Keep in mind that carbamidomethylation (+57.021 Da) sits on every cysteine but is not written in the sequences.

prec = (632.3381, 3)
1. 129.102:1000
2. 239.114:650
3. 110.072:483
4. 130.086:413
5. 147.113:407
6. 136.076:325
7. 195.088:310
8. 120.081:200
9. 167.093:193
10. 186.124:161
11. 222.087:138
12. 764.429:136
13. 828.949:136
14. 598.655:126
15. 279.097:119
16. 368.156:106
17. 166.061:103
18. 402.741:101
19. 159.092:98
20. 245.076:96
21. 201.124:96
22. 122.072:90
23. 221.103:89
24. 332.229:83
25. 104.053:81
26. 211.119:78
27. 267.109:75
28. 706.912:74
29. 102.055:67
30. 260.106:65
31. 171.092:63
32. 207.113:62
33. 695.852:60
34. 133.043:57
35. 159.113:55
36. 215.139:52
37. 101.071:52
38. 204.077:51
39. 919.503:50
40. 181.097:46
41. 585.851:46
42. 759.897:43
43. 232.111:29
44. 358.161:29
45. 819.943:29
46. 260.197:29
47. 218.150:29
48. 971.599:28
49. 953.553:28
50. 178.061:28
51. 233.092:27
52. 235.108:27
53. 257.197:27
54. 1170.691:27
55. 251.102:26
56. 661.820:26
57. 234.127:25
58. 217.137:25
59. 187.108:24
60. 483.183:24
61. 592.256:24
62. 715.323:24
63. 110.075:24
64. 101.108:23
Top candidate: THEDIEAQIREIQGKK
Match probability: 0.99
PTMs: none; Chemical formula: C80H135N25O28; Precursor mass error: +0.9 ppm; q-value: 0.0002; Order taken from the database: I5-E6, A7-Q8, I9-E11, I12-Q13, G14-K15
Fragment assignments: 101.07 Q immonium | 101.11 K immonium | 102.06 E immonium | 110.07 H immonium | 129.10 y1-H2O | 130.09 y1-NH3 | 147.11 y1 | 211.12 a2 | 221.10 b2-H2O | 233.09 b4-H2O++ | 239.11 b2 | 257.20 y2-H2O | 332.23 y3 | 358.16 int. EDI | 368.16 b3 | 483.18 b4 | 585.85 y10++ | 598.66 y15+++ | 661.82 b11++ | 706.91 y12++ | 764.43 y13++ | 819.94 y14-H2O++ | 828.95 y14++ | 971.60 y8 | 1170.69 y10

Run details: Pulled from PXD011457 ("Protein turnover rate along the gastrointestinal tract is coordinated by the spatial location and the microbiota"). Sample species: Mus musculus. Conditions of this sample: fraction: SAX fraction pH 3. Proteins were cut into peptides with trypsin. Fragmentation technique: HCD.